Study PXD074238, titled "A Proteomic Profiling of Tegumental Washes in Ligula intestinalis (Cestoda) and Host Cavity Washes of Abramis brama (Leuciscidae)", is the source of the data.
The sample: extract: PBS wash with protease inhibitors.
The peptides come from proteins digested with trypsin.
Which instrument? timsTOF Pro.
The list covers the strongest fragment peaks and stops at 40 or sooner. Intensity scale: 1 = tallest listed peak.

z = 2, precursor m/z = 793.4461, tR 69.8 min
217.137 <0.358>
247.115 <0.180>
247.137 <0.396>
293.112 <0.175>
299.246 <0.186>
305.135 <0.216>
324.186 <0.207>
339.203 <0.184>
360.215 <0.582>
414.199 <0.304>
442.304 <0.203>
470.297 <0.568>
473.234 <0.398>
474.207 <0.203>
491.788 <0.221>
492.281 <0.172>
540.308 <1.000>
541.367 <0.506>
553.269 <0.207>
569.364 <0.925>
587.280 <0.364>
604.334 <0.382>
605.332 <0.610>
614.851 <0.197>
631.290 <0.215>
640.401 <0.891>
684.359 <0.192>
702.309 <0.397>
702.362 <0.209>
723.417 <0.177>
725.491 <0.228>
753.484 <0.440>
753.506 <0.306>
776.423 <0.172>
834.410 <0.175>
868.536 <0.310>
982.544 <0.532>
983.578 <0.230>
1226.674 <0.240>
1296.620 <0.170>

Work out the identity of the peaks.
- y3 +IDL, 360.215
- y5 +PF, 604.334
- b4, 470.297
- b5 +V, 569.364
- b6 +A, 640.401
- b7 +I, 753.484
- b9 +ND, 982.544
- b9²⁺, 491.788
- b10²⁺ +P, 540.308
- b11 +F, 1226.674
- b3-H2O, 339.203
- b11-NH3²⁺, 605.332
- a4, 442.304
- a5, 541.367
- a7, 725.491
- int AIND, 414.199

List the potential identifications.
KVEIVAINDPFIDL
Confidence: 0.99
Not ruled out: -

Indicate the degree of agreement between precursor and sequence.
A theoretical m/z of 793.4454 puts the error at +0.8 ppm.

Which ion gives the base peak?
The annotation at m/z 540.308 is b10²⁺, which stands for the first 10 residues (KVEIVAINDP), charge 2+.